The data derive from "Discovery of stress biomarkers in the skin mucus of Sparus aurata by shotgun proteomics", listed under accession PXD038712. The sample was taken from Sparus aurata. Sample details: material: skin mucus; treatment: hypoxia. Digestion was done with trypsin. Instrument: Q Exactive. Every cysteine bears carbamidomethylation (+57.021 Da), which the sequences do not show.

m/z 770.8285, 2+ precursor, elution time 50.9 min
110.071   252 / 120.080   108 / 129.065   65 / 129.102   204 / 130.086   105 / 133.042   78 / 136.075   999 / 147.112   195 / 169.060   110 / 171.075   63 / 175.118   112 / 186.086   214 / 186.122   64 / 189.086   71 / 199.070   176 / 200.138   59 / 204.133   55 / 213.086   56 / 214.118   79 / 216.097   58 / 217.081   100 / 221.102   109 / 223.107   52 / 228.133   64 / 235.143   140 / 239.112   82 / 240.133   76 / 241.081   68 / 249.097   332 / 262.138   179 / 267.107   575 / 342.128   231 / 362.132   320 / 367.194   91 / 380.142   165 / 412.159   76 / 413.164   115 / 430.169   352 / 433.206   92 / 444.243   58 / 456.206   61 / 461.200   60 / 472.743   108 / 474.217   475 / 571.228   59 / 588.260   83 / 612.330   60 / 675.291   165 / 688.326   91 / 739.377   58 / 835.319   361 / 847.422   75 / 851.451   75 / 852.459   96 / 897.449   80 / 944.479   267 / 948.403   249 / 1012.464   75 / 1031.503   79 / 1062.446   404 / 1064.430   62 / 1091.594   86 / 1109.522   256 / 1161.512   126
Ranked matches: {"ESYVNLCSNPDDK": "good"}
Modified residues: only the fixed ones; Calculated mass: 1539.6511 Da; Precursor error: -5.6 ppm; Explained intensity: 51%; Backbone bonds with an ion: 10 of 12; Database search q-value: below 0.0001; Protein: Cullin-5 (CUL5, A0A671TWM3)
Interpreted peaks:
| m/z | ion |
|---|---|
| 129.102 | y(1)-H2O |
| 130.086 | y(1)-NH3 |
| 133.042 | immonium C(cam) |
| 136.075 | immonium Y |
| 147.112 | y(1) |
| 186.122 | internal VN-CO |
| 189.086 | a(2) |
| 199.070 | b(2)-H2O |
| 200.138 | internal NL-CO |
| 213.086 | internal PD |
| 214.118 | internal VN |
| 217.081 | b(2) |
| 228.133 | internal NL |
| 262.138 | y(2) |
| 362.132 | b(3)-H2O |
| 380.142 | b(3) |
| 456.206 | y(4)-H2O |
| 461.200 | b(4)-H2O |
| 474.217 | y(4) |
| 571.228 | y(5)-NH3 |
| 588.260 | y(5) |
| 675.291 | y(6) |
| 688.326 | b(6)-H2O |
| 835.319 | y(7) |
| 948.403 | y(8) |
| 1062.446 | y(9) |
| 1161.512 | y(10) |